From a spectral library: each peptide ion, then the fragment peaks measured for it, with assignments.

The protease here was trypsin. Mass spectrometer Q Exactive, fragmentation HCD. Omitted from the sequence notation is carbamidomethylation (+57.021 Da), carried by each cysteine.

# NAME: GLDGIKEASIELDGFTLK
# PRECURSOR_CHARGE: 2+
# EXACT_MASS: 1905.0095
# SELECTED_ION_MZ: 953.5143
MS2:
136.076: 38.7
143.118: 52.6 (a2)
147.113: 69.5 (y1)
159.092: 36.1
171.113: 77.3 (b2)
171.149: 36.1
175.119: 43.0
181.097: 52.9
199.108: 32.9
215.139: 38.6 (internal TL)
229.118: 29.9 (internal LD)
235.119: 69.7
260.197: 47.9 (y2)
286.140: 48.1 (b3)
343.161: 100.0 (b4)
352.162: 29.8
361.245: 63.2 (y3)
428.250: 93.7 (a5)
456.245: 37.5 (b5)
565.335: 89.7 (y5)
592.321: 51.2
647.268: 43.6
713.383: 30.2 (b7)
721.363: 30.9
725.893: 39.0 (y13++)
776.430: 30.3
792.400: 58.8
905.484: 55.1
922.489: 32.1 (y8)
973.500: 34.1
1004.553: 40.8
1122.606: 46.3 (y10)
1133.596: 59.3
1193.641: 58.7 (y11)
1232.666: 48.1
1287.697: 34.0
1322.685: 70.4 (y12)
1361.706: 67.6
1450.781: 56.3 (y13)
1829.946: 42.6
Confidence in the match: 99%